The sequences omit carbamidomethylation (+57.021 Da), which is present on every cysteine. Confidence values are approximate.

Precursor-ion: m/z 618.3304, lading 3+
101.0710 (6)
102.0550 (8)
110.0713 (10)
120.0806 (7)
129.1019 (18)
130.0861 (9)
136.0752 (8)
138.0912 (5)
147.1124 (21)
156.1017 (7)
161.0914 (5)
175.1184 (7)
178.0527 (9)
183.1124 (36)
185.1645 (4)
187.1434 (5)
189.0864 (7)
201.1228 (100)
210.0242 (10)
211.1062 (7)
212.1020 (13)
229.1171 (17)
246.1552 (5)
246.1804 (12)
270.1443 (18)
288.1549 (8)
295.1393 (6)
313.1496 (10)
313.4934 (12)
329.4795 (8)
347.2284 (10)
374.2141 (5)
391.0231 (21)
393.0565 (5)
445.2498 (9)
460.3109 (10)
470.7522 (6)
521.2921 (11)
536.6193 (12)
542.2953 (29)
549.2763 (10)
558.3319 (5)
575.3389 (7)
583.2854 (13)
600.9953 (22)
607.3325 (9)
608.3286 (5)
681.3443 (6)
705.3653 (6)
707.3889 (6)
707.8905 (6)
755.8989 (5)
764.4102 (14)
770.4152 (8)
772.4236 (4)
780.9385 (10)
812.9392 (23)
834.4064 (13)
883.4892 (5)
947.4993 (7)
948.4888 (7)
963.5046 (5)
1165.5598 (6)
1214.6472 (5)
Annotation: y1+ +K 147.1124, y2+ +V 246.1804, y3+ +T 347.2284, y4+ +I 460.3109, y5+ +D 575.3389, y10++ 607.3325, y12++ +TV 707.3889, y13++ +N 764.4102, y14++ +P 812.9392, y14+++ 542.2953, b2+ +EV 229.1171, b10+ 1165.5598, b10++ 583.2854, y1-H2O+ 129.1019, y1-NH3+ 130.0861, y13-NH3++ 755.8989, y14-CH4SO++ 780.9385, b2-H2O+ 211.1062, b11-CH4SO+ 1214.6472, a1+ 102.0550, a2+ 201.1228, internal-PN 212.1020, internal-PNT-H2O 295.1393, internal-PNT 313.1496, internal-PNTVH 549.2763, immonium Q 101.0710, immonium H 110.0713, y12++ M+1 707.8905
Likeliest peptide: EVPNTVHLM(+15.99)QLDITVK (confidence 99%)
Mods: oxidation on M9
Monoisotopic mass: 1851.9764 Da
Precursor mass error: -3.8 ppm
Share of listed intensity explained: 56%
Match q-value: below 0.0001
Observed mass: 1851.969 Da
Residues whose order the peaks leave open: E1-V2, T5-V6, H7-Q10

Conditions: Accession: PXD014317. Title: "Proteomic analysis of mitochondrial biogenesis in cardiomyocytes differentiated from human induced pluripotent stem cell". Organisms in this study: Homo sapiens and Mus musculus. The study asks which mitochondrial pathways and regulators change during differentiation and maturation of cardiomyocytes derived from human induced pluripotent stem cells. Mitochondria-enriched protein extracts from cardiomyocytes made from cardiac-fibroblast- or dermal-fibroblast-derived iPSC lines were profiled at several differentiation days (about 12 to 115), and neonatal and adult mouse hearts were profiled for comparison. The sample: material: heart; time: adult (90 days); extract: mitochondria-enriched protein extract. Proteins were cut into peptides with trypsin. The mass spectrometer used for acquisition was Q Exactive.